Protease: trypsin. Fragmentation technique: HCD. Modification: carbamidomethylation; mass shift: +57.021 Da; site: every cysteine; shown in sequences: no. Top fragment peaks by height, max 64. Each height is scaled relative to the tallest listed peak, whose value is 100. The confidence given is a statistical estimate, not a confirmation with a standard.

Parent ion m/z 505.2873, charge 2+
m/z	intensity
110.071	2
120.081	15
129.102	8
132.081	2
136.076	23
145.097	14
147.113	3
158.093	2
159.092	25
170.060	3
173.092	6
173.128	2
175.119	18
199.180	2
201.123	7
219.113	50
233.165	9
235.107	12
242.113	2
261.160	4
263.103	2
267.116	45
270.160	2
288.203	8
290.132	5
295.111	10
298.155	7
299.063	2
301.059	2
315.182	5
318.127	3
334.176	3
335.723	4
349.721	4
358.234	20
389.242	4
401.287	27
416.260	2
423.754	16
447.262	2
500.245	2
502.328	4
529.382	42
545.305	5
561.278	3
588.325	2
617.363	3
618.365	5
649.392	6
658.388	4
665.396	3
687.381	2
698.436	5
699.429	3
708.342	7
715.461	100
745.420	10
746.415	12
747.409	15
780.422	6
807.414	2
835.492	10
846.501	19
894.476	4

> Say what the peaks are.
immonium Y at 136.076; y(1)-NH3 at 158.093; immonium W at 159.092; y(1) at 175.119; a(2) at 267.116; y(2) at 288.203; int(MW-CO) at 290.132; b(2) at 295.111; int(WK) at 315.182; int(MW) at 318.127; y(5)-NH3^2 at 349.721; y(5)^2 at 358.234; y(3) at 401.287; y(6)^2 at 423.754; y(4) at 529.382; y(5)-NH3 at 698.436; y(5) at 715.461; y(6) at 846.501

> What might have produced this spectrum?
{"YMWKLLR": "99%"}

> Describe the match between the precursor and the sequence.
By calculation the m/z is 505.2862, which means an error of +2.1 ppm.

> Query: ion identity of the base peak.
The peak at m/z 715.461 is the ion y(5), which here means the last 5 residues (WKLLR), charge 1+.

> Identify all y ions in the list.
y1, y2, y3, y4, y5 and y6.

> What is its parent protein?
Sperm acrosome membrane-associated protein 1 (SPACA1, Q9HBV2), residues 149 to 155.